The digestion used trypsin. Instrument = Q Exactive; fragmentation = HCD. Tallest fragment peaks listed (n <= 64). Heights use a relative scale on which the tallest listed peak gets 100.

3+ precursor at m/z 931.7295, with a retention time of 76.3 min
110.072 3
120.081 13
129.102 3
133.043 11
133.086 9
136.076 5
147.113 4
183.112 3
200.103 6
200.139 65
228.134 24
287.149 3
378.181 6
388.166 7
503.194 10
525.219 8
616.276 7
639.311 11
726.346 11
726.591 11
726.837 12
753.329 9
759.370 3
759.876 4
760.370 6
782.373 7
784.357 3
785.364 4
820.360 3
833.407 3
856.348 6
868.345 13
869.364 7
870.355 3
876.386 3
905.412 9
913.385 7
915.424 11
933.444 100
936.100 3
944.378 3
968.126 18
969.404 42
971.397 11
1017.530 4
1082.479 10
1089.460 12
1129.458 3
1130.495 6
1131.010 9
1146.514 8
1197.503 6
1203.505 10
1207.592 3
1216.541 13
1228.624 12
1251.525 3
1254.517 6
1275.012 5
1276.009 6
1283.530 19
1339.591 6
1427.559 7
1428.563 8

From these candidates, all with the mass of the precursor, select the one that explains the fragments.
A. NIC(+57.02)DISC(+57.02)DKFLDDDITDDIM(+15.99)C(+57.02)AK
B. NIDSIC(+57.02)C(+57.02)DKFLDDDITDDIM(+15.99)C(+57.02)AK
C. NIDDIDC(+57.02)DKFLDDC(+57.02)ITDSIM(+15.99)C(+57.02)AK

A (NIC(+57.02)DISC(+57.02)DKFLDDDITDDIM(+15.99)C(+57.02)AK).

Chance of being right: 0.99
Identified fragments:
mz,ion
200.14,a2
969.40,y8
228.13,b2
1283.53,y21++
868.35,y7
120.08,F immonium
1089.46,y18++
133.04,C(cam) immonium
1082.48,y9
503.19,b4
1203.51,y20++
753.33,y6
525.22,y4
1428.56,y12 M+1
388.17,b3
616.28,b5
1427.56,y12
378.18,y3
856.35,b14++
1197.50,y10
1275.01,y21-NH3++
147.11,y1
129.10,y1-H2O
1251.53,y21-CH4SO++